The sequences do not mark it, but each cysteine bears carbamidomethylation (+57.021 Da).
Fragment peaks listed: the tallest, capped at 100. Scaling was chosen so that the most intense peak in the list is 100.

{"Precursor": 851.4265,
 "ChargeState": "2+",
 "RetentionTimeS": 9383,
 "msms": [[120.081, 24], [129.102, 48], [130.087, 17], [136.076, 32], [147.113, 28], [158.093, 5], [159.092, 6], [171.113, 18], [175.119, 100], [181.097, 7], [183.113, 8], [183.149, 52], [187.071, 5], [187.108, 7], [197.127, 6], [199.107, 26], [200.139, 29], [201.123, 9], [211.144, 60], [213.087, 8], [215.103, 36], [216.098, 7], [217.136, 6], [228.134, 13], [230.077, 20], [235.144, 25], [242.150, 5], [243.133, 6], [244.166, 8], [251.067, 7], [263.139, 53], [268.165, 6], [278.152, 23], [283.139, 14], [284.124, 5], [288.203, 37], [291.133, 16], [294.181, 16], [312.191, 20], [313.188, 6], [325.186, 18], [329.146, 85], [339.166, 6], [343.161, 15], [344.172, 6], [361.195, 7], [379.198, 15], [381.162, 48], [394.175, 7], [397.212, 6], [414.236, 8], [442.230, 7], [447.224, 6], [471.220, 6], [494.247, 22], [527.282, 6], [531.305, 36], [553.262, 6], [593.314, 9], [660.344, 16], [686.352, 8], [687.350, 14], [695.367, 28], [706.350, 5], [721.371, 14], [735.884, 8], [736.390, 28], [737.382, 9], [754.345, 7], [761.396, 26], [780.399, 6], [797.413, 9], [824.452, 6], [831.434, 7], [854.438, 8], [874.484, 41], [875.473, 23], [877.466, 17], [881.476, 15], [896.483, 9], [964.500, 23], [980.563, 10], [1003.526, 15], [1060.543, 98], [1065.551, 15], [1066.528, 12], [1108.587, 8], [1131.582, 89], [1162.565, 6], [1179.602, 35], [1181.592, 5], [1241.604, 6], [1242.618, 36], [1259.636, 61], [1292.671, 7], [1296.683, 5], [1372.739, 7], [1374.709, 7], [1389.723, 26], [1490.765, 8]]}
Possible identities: {"VDNIQAGELTEGIWR at M+1": "75%", "VDNIQ(deam)AGELTEGIWR": "10%"}
Taxon: Homo sapiens
Annotation (first sequence):
| m/z | ion |
|---|---|
| 158.093 | y1-NH3 |
| 159.092 | W immonium |
| 175.119 | y1 |
| 187.108 | a2 |
| 215.103 | b2 |
| 313.188 | internal-IQA |
| 329.146 | b3 |
| 343.161 | internal-DNI |
| 344.172 | y2-NH3 |
| 361.195 | y2 |
| 414.236 | a4 |
| 442.230 | b4 |
| 471.220 | internal-DNIQ |
| 531.305 | y4 |
| 553.262 | b5-NH3 |
| 660.344 | y5 |
| 761.396 | y6 |
| 874.484 | y7 |
| 1003.526 | y8 |
| 1060.543 | y9 |
| 1131.582 | y10 |
| 1242.618 | y11-NH3 |
| 1259.636 | y11 |
| 1372.739 | y12 |

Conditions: Sample: Homo sapiens. Experimental condition: material: colon mucosa biopsy; clinical group: rheumatoid arthritis, gastrointestinal healthy; method: label-free LC-MS/MS, Q Exactive Plus, positive DDA. The digest was prepared with trypsin. The method of fragmentation was HCD.